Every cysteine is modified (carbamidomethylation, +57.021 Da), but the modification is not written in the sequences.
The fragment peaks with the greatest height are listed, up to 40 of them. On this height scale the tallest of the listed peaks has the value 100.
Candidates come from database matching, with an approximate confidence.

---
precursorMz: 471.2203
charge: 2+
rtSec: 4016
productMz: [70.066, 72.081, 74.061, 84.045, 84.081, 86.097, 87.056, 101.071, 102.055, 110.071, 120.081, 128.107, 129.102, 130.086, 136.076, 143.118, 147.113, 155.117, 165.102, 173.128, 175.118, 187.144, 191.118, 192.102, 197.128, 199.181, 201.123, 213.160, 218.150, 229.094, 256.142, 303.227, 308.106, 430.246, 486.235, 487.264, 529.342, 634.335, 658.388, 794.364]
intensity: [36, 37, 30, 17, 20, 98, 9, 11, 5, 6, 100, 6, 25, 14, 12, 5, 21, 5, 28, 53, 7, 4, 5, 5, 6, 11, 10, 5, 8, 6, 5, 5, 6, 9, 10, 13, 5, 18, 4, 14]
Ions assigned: 147.113 y1 +K, 430.246 y3 +PW, 487.264 y4 +G, 634.335 y5 +F, 794.364 y6 +C, 308.106 b2 +FC, 129.102 y1-H2O, 130.086 y1-NH3, 70.066 imm. P, 84.081 imm. K-NH3, 120.081 imm. F
Sequence: FCFGPWK
Confidence in the match: 99%
Formula: C47H60N10O9S
Monoisotopic mass: 940.4265 Da
Precursor error: -0.5 ppm
Bonds covered: 5 of 6
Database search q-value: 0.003
Protein match: TIP41-like protein (TIPRL, O75663)
Species: Homo sapiens
Specificity: one end was not made by the enzyme
Order taken from the database: P5-W6

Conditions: Taxon: Homo sapiens. Sample conditions: material: medulla oblongata; clinical group: normal. The digesting enzyme was trypsin. Recorded with HCD fragmentation (instrument: Q Exactive HF).